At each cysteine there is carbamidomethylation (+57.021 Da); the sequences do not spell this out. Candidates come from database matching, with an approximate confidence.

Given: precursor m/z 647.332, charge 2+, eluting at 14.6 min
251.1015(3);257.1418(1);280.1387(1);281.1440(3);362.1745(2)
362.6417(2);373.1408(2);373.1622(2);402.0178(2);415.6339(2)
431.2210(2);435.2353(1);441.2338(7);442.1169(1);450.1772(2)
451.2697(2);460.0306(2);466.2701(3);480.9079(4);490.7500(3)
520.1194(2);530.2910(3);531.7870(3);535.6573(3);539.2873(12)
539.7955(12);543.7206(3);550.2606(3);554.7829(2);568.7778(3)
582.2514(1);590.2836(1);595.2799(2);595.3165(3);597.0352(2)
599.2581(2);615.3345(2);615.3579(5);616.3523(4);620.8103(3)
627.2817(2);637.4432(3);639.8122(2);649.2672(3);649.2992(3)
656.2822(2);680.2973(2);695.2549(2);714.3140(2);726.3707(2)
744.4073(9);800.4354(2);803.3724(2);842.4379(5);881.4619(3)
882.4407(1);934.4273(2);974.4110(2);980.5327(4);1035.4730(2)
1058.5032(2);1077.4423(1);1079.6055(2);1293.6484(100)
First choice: SEPVHEIAAQGR
Est. probability: 0.70
Close rivals: n/a
Precursor neutral mass: 1292.649 Da
Fragment assignments: 441.2338 y8++ | 530.2910 y10-H2O++ | 539.2873 y10++ | 550.2606 b5 | 615.3579 y6 | 744.4073 y7 | 881.4619 y8 | 980.5327 y9 | 1293.6484 prec

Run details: The sample originates from Caulobacter vibrioides NA1000. The sample: strain: NA1000; medium: PYE. Proteolysis was carried out with trypsin. The measurements were made on timsTOF Pro.